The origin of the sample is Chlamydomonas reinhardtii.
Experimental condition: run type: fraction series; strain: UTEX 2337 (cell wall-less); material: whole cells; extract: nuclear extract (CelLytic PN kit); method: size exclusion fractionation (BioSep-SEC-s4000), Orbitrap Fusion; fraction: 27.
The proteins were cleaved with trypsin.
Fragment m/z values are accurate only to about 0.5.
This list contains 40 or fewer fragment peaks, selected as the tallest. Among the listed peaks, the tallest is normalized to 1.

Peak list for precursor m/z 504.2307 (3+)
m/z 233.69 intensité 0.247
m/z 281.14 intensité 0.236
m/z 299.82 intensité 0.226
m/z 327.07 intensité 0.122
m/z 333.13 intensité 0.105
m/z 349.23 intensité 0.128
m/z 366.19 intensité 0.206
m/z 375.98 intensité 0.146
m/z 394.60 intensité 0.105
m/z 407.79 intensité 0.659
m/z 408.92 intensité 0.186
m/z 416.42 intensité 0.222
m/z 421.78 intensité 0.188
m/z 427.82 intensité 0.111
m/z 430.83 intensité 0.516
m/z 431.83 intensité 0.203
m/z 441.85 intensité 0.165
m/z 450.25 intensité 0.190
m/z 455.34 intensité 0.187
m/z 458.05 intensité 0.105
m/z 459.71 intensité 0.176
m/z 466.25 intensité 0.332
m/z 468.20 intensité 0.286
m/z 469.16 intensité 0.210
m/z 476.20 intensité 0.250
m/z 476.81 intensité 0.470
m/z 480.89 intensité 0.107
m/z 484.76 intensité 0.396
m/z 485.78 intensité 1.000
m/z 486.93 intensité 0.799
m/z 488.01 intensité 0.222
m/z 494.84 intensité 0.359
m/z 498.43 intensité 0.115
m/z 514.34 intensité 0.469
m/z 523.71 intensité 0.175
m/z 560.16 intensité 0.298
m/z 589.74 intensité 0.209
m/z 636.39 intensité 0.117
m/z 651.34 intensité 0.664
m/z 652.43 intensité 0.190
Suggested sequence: GGGGHGHHYGGAPHGR (0.90)
Modified residues: none
Molecular formula: C63H87N27O18
Error: -1.3 ppm
Intensity explained: 34%
Cleavages seen: 5 of 15
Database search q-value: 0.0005
Precursor neutral mass: 1509.670 Da
Annotated peaks: y4 = 466.25; y7 = 651.34; y8++ = 407.79; y9++ = 476.20; b5 = 366.19; b7 = 560.16; b9++ = 430.83; b12-H2O++ = 514.34; b8++ or b12+++ = 349.23; parent-H2O+++ = 498.43; y7 isotope = 652.43